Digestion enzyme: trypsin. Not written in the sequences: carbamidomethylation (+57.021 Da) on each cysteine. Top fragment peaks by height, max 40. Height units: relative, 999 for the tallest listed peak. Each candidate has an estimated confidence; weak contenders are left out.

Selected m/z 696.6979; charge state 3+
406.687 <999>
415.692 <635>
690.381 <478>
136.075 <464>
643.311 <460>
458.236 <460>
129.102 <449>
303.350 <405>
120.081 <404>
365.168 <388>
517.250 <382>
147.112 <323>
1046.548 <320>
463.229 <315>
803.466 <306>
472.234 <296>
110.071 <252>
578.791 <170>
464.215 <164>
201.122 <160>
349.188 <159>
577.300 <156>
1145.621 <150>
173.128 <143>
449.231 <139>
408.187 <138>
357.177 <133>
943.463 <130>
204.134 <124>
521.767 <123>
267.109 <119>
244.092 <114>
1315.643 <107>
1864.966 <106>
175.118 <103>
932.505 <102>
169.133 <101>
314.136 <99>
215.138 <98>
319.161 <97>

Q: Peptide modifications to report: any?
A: No modification to report.

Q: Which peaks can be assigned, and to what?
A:
mz,ion
110.071,immonium H
129.102,y1-H2O+
147.112,y1+
215.138,int(TI)
244.092,int(NE)
267.109,b2+
314.136,int(PDT)
349.188,y3+
357.177,int(NEI)
365.168,b6++
406.687,b7-H2O++
415.692,b7++
463.229,b8-H2O++
464.215,y4+
472.234,b8++
517.250,b4+
521.767,b9++
577.300,y5+
578.791,b10++
643.311,b11++
690.381,y6+
803.466,y7+
932.505,y8+
943.463,b8+
1046.548,y9+
1145.621,y10+

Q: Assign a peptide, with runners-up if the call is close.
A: HEIHPDTIVNEILIDAMK, probability 0.99

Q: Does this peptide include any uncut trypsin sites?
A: None present.

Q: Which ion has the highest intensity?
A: At m/z 406.687 the ion is b7-H2O++, which denotes the first 7 residues (HEIHPDT), charge 2+ after loss of water.

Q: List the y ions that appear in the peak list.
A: y1, y3, y4, y5, y6, y7, y8, y9 and y10.